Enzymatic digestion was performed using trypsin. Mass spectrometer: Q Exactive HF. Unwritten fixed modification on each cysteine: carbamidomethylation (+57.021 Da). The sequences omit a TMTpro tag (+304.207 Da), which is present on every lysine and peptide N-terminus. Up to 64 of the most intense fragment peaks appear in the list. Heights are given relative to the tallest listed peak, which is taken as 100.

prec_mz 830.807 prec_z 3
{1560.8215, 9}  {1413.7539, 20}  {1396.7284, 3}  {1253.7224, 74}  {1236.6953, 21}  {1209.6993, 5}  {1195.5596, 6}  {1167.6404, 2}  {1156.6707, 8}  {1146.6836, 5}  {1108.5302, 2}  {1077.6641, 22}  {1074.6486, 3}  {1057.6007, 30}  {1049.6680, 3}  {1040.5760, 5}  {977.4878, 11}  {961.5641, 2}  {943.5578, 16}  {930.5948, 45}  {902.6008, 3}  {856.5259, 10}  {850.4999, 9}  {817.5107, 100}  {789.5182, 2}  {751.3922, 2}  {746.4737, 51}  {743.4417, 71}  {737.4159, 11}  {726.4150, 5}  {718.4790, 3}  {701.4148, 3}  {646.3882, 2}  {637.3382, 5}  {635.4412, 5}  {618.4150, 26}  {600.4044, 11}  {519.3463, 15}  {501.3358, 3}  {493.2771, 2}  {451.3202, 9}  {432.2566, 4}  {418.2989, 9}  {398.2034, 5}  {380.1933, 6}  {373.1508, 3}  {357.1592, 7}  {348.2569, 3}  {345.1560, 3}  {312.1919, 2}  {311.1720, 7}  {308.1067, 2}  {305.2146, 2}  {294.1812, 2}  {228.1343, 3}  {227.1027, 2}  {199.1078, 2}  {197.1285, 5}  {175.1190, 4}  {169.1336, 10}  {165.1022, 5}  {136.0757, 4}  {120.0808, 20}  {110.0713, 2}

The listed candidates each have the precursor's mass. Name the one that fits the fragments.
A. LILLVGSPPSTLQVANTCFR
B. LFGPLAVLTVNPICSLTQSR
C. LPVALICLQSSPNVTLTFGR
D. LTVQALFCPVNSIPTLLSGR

Selected: D, LTVQALFCPVNSIPTLLSGR. Match counts for b and y ions: 2 for A, 2 for B, 2 for C and 18 for D.

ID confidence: very strong, 99%
Fragment ions: 120.0808 (F immonium), 169.1336 (internal PV-CO), 175.1190 (y1), 197.1285 (internal PV), 199.1078 (internal PT), 228.1343 (internal VQ), 294.1812 (internal IPT-H2O), 305.2146 (cleaved tag), 308.1067 (internal FC), 311.1720 (internal PVN), 312.1919 (internal IPT), 357.1592 (internal CPV), 398.2034 (internal PVNS), 418.2989 (b1), 432.2566 (y4), 501.3358 (b2-H2O), 519.3463 (b2), 600.4044 (b3-H2O), 618.4150 (b3), 646.3882 (y6), 718.4790 (a4), 726.4150 (y7-NH3), 743.4417 (y7), 746.4737 (b4), 789.5182 (a5), 817.5107 (b5), 856.5259 (y8), 902.6008 (a6), 930.5948 (b6), 943.5578 (y9), 1040.5760 (y10-NH3), 1049.6680 (a7), 1057.6007 (y10), 1077.6641 (b7), 1156.6707 (y11), 1236.6953 (y12-NH3), 1253.7224 (y12), 1396.7284 (y13-NH3), 1413.7539 (y13), 1560.8215 (y14)
Likely co-fragmented peptide: ADFVLMDTVSMPEFMANLR (3+, m/z 831.08): 737.4159 (b4), 751.3922 (y6), 850.4999 (b5), 977.4878 (y8), 1108.5302 (y9), 1195.5596 (y10)